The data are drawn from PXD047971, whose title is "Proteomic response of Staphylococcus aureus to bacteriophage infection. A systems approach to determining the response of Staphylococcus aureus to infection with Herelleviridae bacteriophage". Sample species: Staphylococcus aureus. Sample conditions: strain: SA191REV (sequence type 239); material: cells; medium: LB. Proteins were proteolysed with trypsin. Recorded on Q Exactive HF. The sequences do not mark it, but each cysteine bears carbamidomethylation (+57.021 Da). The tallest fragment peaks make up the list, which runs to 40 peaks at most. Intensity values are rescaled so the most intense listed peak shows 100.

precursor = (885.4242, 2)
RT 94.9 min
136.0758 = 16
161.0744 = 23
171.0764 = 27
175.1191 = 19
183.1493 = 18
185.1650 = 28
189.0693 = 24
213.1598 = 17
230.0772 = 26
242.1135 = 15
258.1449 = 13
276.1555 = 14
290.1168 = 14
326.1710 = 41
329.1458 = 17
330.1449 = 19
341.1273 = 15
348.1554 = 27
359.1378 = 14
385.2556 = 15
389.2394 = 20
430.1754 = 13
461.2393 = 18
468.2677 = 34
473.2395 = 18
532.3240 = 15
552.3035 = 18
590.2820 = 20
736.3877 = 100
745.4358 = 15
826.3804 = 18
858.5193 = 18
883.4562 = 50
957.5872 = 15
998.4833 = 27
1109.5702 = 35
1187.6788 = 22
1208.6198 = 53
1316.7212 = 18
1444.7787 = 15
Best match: GMTSANPLDFPSYLEK
Confidence: possible, 50%
Next best: GMTSANPLDFPSYIEK [possible, 50%]
The I/L forms fit the peaks equally well.
Observed mass: 1768.834 Da
Fragment ions, assuming the first:
736.3877	y6
1208.6198	y10
883.4562	y7
326.1710	internal-PLD
998.4833	y8
348.1554	internal-PSY
189.0693	b2
161.0744	a2
389.2394	y3
590.2820	internal-PSYLE
330.1449	internal-PSY-H2O
461.2393	internal-PSYL
552.3035	y4
473.2395	internal-PLDF
136.0758	immonium Y
290.1168	b3
276.1555	y2
359.1378	b4-H2O
258.1449	y2-H2O
430.1754	b5-H2O